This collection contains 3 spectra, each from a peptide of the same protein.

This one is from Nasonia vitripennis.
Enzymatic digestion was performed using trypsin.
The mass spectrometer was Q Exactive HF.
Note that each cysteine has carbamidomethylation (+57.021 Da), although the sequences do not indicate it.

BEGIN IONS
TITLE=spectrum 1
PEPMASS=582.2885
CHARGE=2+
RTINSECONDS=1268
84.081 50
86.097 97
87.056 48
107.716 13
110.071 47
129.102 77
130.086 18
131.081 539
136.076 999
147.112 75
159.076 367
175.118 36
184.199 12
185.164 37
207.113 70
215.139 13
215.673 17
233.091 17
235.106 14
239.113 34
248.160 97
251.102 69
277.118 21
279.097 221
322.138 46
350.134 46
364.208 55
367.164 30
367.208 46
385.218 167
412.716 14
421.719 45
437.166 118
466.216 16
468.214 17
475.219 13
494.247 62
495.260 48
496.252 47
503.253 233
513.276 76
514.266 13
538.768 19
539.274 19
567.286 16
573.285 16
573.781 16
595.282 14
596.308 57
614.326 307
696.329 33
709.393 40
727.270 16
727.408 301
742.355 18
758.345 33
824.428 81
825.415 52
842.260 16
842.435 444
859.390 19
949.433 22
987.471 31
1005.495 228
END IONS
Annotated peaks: 136.076: imm Y, 131.081: a2, 842.435: y7, 159.076: b2, 614.326: y5, 727.408: y6, 503.253: y8++, 1005.495: y8, 279.097: internal YD, 385.218: y3, 437.166: b4, 248.160: y2, 86.097: imm L/I, 824.428: y7-H2O, 129.102: y1-H2O, 513.276: y4, 147.112: y1, 207.113: internal AY-CO, 251.102: internal YD-CO, 494.247: y8-H2O++, 596.308: y5-H2O, 364.208: y6++, 825.415: y7-NH3, 84.081: imm K-NH3, 110.071: imm H, 496.252: y4-NH3, 367.208: y3-H2O, 350.134: internal AYD, 322.138: b3, 421.719: y7++, 709.393: y6-H2O, 239.113: internal HT, 539.274: y9++ isotope, 538.768: y9++, 130.086: y1-NH3, 573.285: parent-H2O++, 412.716: y7-H2O++, 235.106: internal AY, 215.139: internal LT
Rank 1: SAYDLTQHTK
Confidence in the match: very strong, 99%
Next best: none

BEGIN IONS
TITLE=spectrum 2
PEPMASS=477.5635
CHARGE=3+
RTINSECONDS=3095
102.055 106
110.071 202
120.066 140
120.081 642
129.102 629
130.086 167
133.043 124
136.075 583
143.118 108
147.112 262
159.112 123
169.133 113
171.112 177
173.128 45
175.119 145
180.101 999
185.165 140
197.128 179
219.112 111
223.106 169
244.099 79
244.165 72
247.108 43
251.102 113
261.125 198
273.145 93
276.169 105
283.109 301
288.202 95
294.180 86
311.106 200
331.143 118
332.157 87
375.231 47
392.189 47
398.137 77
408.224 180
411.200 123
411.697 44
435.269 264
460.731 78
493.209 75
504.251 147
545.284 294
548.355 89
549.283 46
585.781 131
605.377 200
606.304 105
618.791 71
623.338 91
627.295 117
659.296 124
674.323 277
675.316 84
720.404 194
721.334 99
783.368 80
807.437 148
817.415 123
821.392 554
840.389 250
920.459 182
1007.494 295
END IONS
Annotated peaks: 120.081: imm F, 129.102: y1-H2O, 136.075: imm Y, 821.392: y6, 283.109: internal M[Oxidation]Y-CO, 1007.494: y8, 545.284: y4, 674.323: y5, 147.112: y1, 110.071: imm H, 311.106: internal M[Oxidation]Y, 261.125: b2, 920.459: y7, 408.224: y3, 197.128: b2-CH4SO, 223.106: internal YS-CO, 130.086: y1-NH3, 504.251: y8++, 585.781: y9++, 659.296: y10++, 411.200: y6++, 627.295: y10-CH4SO++, 251.102: internal YS, 102.055: imm E, 276.169: y2-H2O, 273.145: y4++, 294.180: y2, 460.731: y7++, 398.137: internal M[Oxidation]YS, 493.209: b4-H2O
Rank 1: IM[Oxidation]YSVFEHNFK
Confidence in the match: very strong, 99%
Next best: none
Likely co-fragmented peptide: M[Oxidation]SDGLFLR, 2+, precursor 477.74. Ions: 175.119: y1, 288.202: y2, 435.269: y3, 548.355: y4, 605.377: y5, 720.404: y6, 807.437: y7

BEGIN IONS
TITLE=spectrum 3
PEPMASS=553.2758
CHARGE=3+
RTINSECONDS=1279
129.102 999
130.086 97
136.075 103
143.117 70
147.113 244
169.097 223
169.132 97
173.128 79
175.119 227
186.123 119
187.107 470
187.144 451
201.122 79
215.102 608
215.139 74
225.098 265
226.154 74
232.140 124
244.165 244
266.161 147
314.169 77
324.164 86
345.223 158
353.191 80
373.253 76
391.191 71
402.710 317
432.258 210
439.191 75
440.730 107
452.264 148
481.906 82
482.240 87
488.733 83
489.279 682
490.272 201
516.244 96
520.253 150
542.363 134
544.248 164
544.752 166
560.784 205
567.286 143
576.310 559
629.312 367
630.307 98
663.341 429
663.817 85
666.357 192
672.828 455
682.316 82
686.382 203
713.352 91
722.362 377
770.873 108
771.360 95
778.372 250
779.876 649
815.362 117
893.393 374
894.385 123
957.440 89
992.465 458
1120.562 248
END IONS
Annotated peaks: 489.279: y5, 779.876: y15++, 215.102: b2, 576.310: y6, 187.107: a2, 992.465: y10, 672.828: y13++, 663.341: y7, 722.362: y14++, 893.393: y9, 629.312: y12++, 225.098: internal SH, 778.372: y8, 1120.562: y11, 175.119: y1, 432.258: y4, 560.784: y11++, 666.357: b6, 345.223: y3, 520.253: b5-H2O, 452.264: internal VSHK, 266.161: internal HK, 232.140: y2, 770.873: y15-H2O++, 440.730: b8++, 771.360: y15-NH3++, 713.352: y14-H2O++, 324.164: internal VSH, 663.817: y13-H2O++, 353.191: internal SHK, 173.128: internal SI-CO, 201.122: internal SI, 314.169: b3, 439.191: internal DVSH
Rank 1: VDVSHKVDDSSGSIGR
Confidence in the match: very strong, 99%
Next best: none

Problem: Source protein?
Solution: Glycine--tRNA ligase (100123216, A0A7M7GBT4).

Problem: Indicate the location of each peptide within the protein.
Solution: SAYDLTQHTK (469-478), IMYSVFEHNFK (588-598), VDVSHKVDDSSGSIGR (645-660).

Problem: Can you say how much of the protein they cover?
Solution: Coverage = 37/737 residues = 5%.